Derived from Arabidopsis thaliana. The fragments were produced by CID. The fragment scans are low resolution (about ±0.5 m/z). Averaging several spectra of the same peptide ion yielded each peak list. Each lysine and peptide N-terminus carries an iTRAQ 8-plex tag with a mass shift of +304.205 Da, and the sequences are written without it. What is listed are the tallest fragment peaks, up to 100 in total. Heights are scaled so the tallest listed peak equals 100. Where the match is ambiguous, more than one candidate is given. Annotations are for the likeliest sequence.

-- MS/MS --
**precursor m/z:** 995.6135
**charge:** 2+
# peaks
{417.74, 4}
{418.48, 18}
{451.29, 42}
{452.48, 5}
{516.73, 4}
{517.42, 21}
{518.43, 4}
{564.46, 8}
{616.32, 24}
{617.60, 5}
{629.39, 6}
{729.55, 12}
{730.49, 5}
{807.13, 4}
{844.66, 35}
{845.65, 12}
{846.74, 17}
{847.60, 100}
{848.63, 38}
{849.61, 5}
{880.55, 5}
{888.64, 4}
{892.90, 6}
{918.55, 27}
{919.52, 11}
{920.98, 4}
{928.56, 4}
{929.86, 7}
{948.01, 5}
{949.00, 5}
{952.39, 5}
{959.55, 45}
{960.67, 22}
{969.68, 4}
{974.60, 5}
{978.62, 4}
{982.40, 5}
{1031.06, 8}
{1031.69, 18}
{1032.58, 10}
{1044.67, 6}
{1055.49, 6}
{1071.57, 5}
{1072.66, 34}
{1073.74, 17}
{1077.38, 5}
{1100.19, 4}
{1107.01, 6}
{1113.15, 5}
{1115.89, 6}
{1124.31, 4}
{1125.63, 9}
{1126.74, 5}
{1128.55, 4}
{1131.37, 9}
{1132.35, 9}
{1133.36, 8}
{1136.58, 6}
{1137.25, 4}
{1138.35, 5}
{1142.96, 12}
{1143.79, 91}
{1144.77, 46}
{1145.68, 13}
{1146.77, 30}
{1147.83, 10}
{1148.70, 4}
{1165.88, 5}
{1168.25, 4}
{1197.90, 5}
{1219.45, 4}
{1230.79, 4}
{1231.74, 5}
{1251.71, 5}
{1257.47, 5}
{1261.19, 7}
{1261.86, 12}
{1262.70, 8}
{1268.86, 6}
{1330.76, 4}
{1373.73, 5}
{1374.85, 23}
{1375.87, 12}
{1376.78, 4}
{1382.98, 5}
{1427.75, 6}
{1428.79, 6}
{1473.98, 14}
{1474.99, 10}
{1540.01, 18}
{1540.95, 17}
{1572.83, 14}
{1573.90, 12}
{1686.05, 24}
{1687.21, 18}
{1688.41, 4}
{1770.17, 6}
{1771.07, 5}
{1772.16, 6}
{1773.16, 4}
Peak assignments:
451.29 → y(1) +K
564.46 → y(2) +I
847.60 → y(4) +PW
918.55 → y(5) +A
1031.69 → y(6) +L
1146.77 → y(7) +D
1261.86 → y(8) +D
1374.85 → y(9) +L
1473.98 → y(10) +V
1572.83 → y(11) +V
418.48 → b(1) +L
517.42 → b(2) +V
616.32 → b(3) +V
729.55 → b(4) +L
844.66 → b(5) +D
959.55 → b(6) +D
1072.66 → b(7) +L
1143.79 → b(8) +A
1540.01 → b(11) +PWI
1125.63 → b(8)-18
1044.67 → a(7)
452.48 → y(1) 13C
518.43 → b(2) 13C
730.49 → b(4) 13C
845.65 → b(5) 13C
848.63 → y(4) 13C
919.52 → y(5) 13C
960.67 → b(6) 13C
1032.58 → y(6) 13C
1073.74 → b(7) 13C
1126.74 → b(8)-18 13C
1144.77 → b(8) 13C
1147.83 → y(7) 13C
1262.70 → y(8) 13C
1375.87 → y(9) 13C
1474.99 → y(10) 13C
1540.95 → b(11) 13C
1573.90 → y(11) 13C
Putative peptide: LVVLDDLAPWIK, 0.99
PTMs: only the fixed ones | Share of listed intensity explained: 69%